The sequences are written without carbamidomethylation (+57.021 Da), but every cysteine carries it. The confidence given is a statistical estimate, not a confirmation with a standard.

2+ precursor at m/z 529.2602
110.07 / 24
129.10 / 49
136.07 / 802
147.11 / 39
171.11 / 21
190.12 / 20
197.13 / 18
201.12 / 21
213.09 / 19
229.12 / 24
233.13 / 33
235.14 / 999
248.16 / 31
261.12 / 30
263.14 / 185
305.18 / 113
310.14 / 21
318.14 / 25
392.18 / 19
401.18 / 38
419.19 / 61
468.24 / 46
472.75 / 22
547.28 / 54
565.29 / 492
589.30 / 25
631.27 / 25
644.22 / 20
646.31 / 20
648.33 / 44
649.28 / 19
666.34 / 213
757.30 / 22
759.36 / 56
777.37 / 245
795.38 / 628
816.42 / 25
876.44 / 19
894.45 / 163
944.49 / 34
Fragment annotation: 147.11 = y1+ | 248.16 = y2+ | 305.18 = y3+ | 468.24 = y4+ | 565.29 = y5+ | 666.34 = y6+ | 795.38 = y7+ | 894.45 = y8+ | 263.14 = b2+ | 392.18 = b3+ | 129.10 = y1-H2O+ | 547.28 = y5-H2O+ | 648.33 = y6-H2O+ | 777.37 = y7-H2O+ | 876.44 = y8-H2O+ | 235.14 = a2+ | 201.12 = int. VE-CO | 229.12 = int. VE | 233.13 = int. PY-CO | 261.12 = int. PY | 318.14 = int. PYG | 419.19 = int. TPYG | 136.07 = immonium Y
Proposed peptide: YVETPYGTK
Probability correct: 0.99
PTMs: none
Molecular formula: C49H72N10O16
Theoretical neutral mass: 1056.5128 Da
Error: -6.5 ppm
Explained intensity: 91%
Backbone bonds with an ion: 8 of 8
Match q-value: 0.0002
Source protein: RNA polymerase, sigma 54 subunit, RpoN (Fjoh_0584, A5FME7)
Location: 399-407
Organism: Flavobacterium johnsoniae
Precursor neutral mass: 1056.506 Da
Stretches of unproven order: none

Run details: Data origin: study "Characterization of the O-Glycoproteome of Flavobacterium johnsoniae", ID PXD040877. The sample under study is from Flavobacterium johnsoniae UW101. Experimental condition: strain: UW101; material: soluble fraction; extract: SDS-PAGE gel bands, trypsin digest. The peptides result from digestion with trypsin. Measurements were performed with Orbitrap Fusion Lumos as the instrument.